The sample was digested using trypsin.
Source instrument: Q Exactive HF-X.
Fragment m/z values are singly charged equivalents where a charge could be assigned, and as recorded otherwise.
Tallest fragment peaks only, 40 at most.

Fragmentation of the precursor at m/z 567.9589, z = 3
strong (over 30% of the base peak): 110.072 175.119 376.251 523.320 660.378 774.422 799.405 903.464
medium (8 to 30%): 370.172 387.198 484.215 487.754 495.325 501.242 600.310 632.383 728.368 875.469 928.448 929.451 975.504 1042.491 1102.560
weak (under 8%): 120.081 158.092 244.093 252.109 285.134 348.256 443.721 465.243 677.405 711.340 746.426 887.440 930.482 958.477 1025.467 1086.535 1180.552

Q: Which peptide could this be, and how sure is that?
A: [TMTpro]-AFHNEAQVNPDR
Match confidence: 0.99

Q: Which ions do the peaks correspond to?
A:
110.072 immonium H
120.081 immonium F
158.092 y1-NH3
175.119 y1
244.093 internal NE
252.109 internal HN
285.134 internal FH
348.256 a1
370.172 y3-NH3
376.251 b1
387.198 y3
443.721 b5-NH3²⁺
484.215 y4-NH3
487.754 b6²⁺
495.325 a2
501.242 y4
523.320 b2
600.310 y5
632.383 a3
660.378 b3
711.340 y6-NH3
728.368 y6
746.426 a4
774.422 b4
799.405 y7
875.469 a5
903.464 b5
928.448 y8
1025.467 y9-NH3
1042.491 y9
1102.560 b7